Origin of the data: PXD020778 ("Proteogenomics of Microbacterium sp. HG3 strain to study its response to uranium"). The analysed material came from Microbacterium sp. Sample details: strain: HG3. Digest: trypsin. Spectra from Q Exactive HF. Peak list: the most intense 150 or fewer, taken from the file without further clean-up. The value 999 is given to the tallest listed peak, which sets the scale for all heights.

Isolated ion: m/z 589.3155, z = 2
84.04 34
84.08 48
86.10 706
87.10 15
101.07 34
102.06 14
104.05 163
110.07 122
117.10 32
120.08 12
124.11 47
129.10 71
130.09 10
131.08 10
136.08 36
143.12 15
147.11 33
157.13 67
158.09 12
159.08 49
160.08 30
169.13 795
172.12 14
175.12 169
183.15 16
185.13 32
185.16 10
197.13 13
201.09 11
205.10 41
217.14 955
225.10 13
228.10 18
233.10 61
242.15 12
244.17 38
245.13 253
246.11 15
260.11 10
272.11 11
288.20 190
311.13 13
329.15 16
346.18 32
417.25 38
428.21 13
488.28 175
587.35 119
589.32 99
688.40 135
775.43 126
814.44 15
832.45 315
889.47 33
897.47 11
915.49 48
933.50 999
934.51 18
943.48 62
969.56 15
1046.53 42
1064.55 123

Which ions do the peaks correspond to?
  175.12 y1
  288.20 y2
  417.25 y3
  488.28 y4
  587.35 y5
  688.40 y6
  775.43 y7
  832.45 y8
  933.50 y9
  1064.55 y10
  245.13 b2
  346.18 b3
  158.09 y1-NH3
  814.44 y8-H2O
  915.49 y9-H2O
  1046.53 y10-H2O
  217.14 a2
  131.08 internal-TG-CO
  159.08 internal-TG
  201.09 internal-AE
  205.10 internal-MT-CO
  233.10 internal-MT
  84.04 imm. E-H2O
  86.10 imm. L/I
  102.06 imm. E
  104.05 imm. M
  87.10 imm. L/I iso1
  934.51 y9 iso1

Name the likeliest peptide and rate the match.
IMTGSTVAELR, firm

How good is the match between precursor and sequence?
The error is -0.7 ppm, given a calculated m/z of 589.3159.